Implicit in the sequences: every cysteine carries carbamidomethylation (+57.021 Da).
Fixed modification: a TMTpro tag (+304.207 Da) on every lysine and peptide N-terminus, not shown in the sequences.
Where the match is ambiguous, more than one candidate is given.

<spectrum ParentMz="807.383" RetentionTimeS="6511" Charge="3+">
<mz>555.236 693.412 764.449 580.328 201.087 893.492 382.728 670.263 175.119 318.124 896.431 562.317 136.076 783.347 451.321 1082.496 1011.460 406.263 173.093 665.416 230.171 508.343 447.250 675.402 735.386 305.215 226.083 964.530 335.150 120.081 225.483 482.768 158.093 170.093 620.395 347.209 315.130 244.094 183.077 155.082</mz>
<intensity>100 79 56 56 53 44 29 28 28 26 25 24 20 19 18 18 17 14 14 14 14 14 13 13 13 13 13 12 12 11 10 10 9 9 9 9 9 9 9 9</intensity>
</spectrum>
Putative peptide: TSSLAEAENMADLIDGYCR (prob. 0.99)
Monoisotopic mass: 2419.1320 Da
Explained intensity: 81%
From protein: Protein-tyrosine kinase 2-beta (Ptk2b, P70600)
Neutral mass: 2419.127 Da
Peak annotations: y1 +R (175.12), y2 +C (335.15), y4 +GY (555.24), y5 +D (670.26), y6 +I (783.35), y7 +L (896.43), y8 +D (1011.46), y9 +A (1082.50), b1 +T (406.26), b3 +SS (580.33), b4 +L (693.41), b5 +A (764.45), b6 +E (893.49), b7 +A (964.53), y1-17 (158.09), y2-17 (318.12), b3-18 (562.32), b4-18 (675.40), a4 (665.42), internal-AE-28 (173.09), internal-AE-18 (183.08), internal-AE (201.09), internal-EN-18 (226.08), internal-EN (244.09), internal-AEN (315.13), imm Y (136.08), intact tag (305.22)

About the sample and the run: Sample: Rattus norvegicus. Recorded for this sample: material: whole brain. Enzyme used for proteolysis: trypsin. Spectra were recorded on Orbitrap Fusion using HCD fragmentation.